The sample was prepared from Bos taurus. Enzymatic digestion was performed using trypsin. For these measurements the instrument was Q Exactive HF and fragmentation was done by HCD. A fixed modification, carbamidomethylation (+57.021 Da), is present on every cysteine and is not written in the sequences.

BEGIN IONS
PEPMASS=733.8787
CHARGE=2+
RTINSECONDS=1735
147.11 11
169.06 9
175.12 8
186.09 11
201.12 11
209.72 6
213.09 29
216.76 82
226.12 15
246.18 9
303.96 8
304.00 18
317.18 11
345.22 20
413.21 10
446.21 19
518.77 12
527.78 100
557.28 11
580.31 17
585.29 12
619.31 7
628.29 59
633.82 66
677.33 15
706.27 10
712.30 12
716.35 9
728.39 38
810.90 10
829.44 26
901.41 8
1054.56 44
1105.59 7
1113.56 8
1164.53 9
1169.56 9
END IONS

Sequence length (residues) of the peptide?
Peptide length = 14 residues.

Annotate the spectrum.
y(1)	147.11
b(2)	201.12
internal PD	213.09
internal PQ	226.12
y(3)	345.22
b(4)	413.21
y(10)-H2O 2+	518.77
y(10) 2+	527.78
y(11) 2+	585.29
y(12) 2+	633.82
y(13) 2+	677.33
y(7)	728.39
y(8)	829.44
y(10)	1054.56
y(11)	1169.56

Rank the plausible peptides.
LSPDPQTPSQAPTK
Estimated confidence: 0.99

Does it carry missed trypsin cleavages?
No, none.